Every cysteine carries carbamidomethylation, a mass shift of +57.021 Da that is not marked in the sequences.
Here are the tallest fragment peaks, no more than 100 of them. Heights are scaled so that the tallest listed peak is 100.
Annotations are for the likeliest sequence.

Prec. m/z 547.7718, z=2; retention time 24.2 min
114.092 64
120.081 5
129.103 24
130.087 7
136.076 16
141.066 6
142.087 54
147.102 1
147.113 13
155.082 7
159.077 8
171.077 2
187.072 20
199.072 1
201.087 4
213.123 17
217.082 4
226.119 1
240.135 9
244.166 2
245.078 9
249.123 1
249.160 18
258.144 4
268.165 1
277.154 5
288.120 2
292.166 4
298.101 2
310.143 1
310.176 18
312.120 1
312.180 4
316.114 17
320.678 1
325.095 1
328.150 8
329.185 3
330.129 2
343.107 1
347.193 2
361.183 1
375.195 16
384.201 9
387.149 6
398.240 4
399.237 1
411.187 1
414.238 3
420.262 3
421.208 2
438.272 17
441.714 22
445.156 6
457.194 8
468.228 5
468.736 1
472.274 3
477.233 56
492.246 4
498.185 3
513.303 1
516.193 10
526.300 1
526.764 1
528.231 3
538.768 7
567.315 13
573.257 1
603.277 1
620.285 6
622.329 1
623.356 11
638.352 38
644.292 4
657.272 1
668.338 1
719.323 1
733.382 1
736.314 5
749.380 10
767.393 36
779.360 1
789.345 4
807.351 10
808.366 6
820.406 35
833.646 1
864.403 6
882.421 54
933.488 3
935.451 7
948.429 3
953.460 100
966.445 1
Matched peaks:
  147.113 y1 +K
  310.176 y2 +Y
  438.272 y3 +K
  567.315 y4 +E
  638.352 y5 +A
  767.393 y6 +E
  384.201 y6^2
  882.421 y7 +D
  441.714 y7^2
  953.460 y8 +A
  477.233 y8^2
  142.087 b1 +[+42.0106]-V
  213.123 b2 +A
  328.150 b3 +D
  457.194 b4 +E
  528.231 b5 +A
  657.272 b6 +E
  948.429 b8 +KY
  129.103 y1-18
  130.087 y1-17
  292.166 y2-18
  420.262 y3-18
  749.380 y6-18
  375.195 y6-18^2
  864.403 y7-18
  935.451 y8-18
  468.228 y8-18^2
  310.143 b3-18
  114.092 a1
  538.768 p-18^2
  159.077 internal AD-28
  187.072 internal AD
  201.087 internal EA
  217.082 internal DE-28
  240.135 internal EK-18
  245.078 internal DE
  258.144 internal EK
  298.101 internal ADE-18
  312.120 internal EAE-18
  316.114 internal ADE
  329.185 internal AEK
  330.129 internal EAE
  387.149 internal ADEA
  421.208 internal EKY
  445.156 internal DEAE
  492.246 internal AEKY
  136.076 immonium Y
Top hit: [+42.0106]-VADEAEKYK
Confidence in the match: 99%
Mods: acetylation on the N-terminus
Chemical formula: C48H75N11O18
Theoretical neutral mass: 1093.5292 Da
Error: -0.1 ppm
Intensity explained: 80%
Neutral mass: 1093.529 Da

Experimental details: The biological material was derived from Homo sapiens. Digestion protease: trypsin. The spectra were recorded with HCD fragmentation.